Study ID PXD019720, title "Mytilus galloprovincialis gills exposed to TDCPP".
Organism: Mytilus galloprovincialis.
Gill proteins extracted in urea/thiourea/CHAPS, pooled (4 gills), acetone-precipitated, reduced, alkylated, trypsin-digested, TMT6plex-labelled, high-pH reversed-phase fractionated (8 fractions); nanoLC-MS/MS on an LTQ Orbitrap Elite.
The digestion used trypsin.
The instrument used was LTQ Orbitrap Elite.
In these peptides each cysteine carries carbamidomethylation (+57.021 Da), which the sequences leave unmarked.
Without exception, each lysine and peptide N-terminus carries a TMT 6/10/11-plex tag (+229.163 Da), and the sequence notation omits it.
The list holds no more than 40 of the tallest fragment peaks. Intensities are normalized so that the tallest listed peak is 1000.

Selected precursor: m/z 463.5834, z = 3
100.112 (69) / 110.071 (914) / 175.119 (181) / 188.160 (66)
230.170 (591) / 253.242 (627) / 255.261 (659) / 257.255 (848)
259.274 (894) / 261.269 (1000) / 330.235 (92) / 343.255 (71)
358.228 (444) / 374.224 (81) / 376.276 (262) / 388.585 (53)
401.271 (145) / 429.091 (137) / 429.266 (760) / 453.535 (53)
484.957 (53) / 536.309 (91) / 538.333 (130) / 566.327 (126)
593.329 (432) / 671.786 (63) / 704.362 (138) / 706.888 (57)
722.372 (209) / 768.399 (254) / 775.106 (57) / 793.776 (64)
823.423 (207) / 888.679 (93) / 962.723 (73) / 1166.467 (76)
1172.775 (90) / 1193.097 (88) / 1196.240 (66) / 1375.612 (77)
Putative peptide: QAHTEGCK
Match confidence: secure, 99%
Competing matches: nothing close
PTMs: only the fixed ones
Calculated monoisotopic mass: 1387.7284 Da
Mass error: -0.0 ppm
Matched intensity: 44%
Bond coverage: 7 of 7
Measured neutral mass: 1387.728 Da
Order taken from the database: none
Peaks accounted for: y1 (376.28); y2 (536.31); y3 (593.33); y4 (722.37); y5 (823.42); b1 (358.23); b2 (429.27); b3 (566.33); y4-H2O (704.36); a1 (330.24); a2 (401.27); a3 (538.33); imm. H (110.07); cleaved tag (230.17)